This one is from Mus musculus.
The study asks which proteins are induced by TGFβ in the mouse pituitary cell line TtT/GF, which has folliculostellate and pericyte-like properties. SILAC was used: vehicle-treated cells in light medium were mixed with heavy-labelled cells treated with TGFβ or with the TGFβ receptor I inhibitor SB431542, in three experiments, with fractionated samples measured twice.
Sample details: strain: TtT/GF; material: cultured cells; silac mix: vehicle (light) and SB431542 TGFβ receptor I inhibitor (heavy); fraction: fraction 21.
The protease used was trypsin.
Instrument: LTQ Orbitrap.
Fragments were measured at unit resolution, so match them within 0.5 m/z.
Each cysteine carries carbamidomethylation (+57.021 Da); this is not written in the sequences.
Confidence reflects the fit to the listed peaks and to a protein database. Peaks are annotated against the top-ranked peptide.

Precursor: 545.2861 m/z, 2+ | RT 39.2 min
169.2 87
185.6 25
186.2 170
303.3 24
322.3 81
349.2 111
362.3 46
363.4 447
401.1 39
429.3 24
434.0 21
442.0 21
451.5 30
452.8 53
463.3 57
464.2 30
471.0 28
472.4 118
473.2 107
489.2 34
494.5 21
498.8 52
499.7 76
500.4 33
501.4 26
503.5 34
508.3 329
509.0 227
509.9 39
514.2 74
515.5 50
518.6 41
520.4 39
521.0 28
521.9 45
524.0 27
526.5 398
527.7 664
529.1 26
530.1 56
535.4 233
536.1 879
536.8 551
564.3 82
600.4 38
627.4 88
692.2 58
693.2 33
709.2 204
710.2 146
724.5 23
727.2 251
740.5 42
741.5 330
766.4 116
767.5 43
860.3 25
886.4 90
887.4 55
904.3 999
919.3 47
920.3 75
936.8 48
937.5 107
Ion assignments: y3 +PIK[Label:13C(6)] = 363.4; y4 +Y = 526.5; y5 +T = 627.4; y6 +N = 741.5; y7++ +Y = 452.8; b2 +GQ = 186.2; b3 +Y = 349.2; b4 +N = 463.3; b5 +T = 564.3; b8 +YPI = 937.5; y6-NH3 = 724.5; b2-NH3 = 169.2; prec-H2O++ = 536.1
Potential peptides: {"GQYNTYPIK[Label:13C(6)]": "99%"}
Elemental formula: C44[13C]6H74N12O15
Calculated mass: 1088.5598 Da
Error: -2.0 ppm
Matched intensity: 34%
Bond coverage: 6 of 8
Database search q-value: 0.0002
Order taken from the database: G1-Q2, P7-I8